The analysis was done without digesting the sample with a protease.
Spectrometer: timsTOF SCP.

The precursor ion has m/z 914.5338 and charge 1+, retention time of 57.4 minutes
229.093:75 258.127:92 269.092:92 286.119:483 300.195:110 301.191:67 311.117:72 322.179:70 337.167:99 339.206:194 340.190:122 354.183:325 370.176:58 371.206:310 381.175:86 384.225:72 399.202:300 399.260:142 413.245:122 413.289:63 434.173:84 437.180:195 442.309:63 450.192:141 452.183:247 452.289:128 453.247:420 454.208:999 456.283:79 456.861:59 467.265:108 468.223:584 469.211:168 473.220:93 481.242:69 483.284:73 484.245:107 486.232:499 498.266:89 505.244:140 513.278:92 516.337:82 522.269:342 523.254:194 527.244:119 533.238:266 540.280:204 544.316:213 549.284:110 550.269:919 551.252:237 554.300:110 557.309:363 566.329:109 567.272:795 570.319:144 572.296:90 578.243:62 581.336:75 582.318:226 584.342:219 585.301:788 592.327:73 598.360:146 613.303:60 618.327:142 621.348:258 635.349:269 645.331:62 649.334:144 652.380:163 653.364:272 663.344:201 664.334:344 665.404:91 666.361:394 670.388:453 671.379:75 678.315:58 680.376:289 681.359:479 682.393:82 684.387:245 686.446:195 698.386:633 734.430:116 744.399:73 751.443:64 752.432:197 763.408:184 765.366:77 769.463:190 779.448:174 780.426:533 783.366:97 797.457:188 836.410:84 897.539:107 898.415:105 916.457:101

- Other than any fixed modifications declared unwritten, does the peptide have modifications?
  Nope.

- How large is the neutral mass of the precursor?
  That works out to 913.527 Da: (m/z − 1.00728) × 1.

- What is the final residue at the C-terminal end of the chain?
  Valine, symbol V.

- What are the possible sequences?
  1. NNGISVLVV (prob. 99%)

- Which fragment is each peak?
  229.093 -> b2, 258.127 -> a3, 286.119 -> b3, 300.195 -> int(ISV), 371.206 -> a4, 399.202 -> b4, 399.260 -> int(SVLV), 468.223 -> b5-H2O, 469.211 -> b5-NH3, 486.232 -> b5, 516.337 -> y5, 557.309 -> a6, 585.301 -> b6, 670.388 -> a7, 680.376 -> b7-H2O, 681.359 -> b7-NH3, 686.446 -> y7, 698.386 -> b7, 769.463 -> a8, 779.448 -> b8-H2O, 780.426 -> b8-NH3, 797.457 -> b8

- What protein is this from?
  von Willebrand factor A domain-containing protein 2 (VWA2, Q5GFL6), residues 657 to 665.

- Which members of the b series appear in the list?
  b2, b3, b4, b5, b6, b7 and b8.